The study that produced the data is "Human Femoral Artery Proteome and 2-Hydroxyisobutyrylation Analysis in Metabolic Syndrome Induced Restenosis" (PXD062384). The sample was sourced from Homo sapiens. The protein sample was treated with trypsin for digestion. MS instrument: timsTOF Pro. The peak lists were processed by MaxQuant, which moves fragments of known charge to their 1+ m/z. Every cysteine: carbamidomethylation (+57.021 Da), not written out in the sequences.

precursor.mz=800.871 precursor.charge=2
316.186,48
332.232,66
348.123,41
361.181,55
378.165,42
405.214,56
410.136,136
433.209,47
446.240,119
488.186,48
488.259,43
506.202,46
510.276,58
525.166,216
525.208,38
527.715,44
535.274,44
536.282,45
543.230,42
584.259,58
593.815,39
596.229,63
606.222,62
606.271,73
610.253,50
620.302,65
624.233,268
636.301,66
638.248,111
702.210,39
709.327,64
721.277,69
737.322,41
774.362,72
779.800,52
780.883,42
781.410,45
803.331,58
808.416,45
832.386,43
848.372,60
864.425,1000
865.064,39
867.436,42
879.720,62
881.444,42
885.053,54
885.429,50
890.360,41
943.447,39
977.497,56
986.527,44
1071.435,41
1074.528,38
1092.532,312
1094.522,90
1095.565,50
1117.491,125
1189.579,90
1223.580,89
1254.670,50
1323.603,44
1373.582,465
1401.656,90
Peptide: VDYMDLPFSSSPSR
Conf.: very likely, 90%
Other possibilities: none
Modified residues: none; Formula: C70H105N17O24S; Matched intensity: 42%; Cleavages seen: 6 of 13; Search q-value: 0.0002; Protein: Sorbin and SH3 domain-containing protein 1 (SORBS1, Q9BX66); Residues: 935-948; Neutral mass: 1599.727 Da; Termini: one end was not made by the enzyme
Identified fragments:
316.186,48 none
332.232,66 none
348.123,41 none
361.181,55 none
378.165,42 b3
405.214,56 none
410.136,136 none
433.209,47 none
446.240,119 y4
488.186,48 none
488.259,43 none
506.202,46 none
510.276,58 none
525.166,216 int. DYMD
525.208,38 none
527.715,44 none
535.274,44 none
536.282,45 none
543.230,42 none
584.259,58 none
593.815,39 none
596.229,63 none
606.222,62 b5-H2O
606.271,73 none
610.253,50 none
620.302,65 y6
624.233,268 b5
636.301,66 none
638.248,111 none
702.210,39 none
709.327,64 a6
721.277,69 none
737.322,41 b6
774.362,72 none
779.800,52 none
780.883,42 none
781.410,45 none
803.331,58 none
808.416,45 none
832.386,43 none
848.372,60 none
864.425,1000 y8
865.064,39 none
867.436,42 none
879.720,62 none
881.444,42 none
885.053,54 none
885.429,50 none
890.360,41 none
943.447,39 none
977.497,56 y9
986.527,44 none
1071.435,41 none
1074.528,38 y10-H2O
1092.532,312 y10
1094.522,90 none
1095.565,50 none
1117.491,125 none
1189.579,90 none
1223.580,89 y11
1254.670,50 none
1323.603,44 none
1373.582,465 none
1401.656,90 none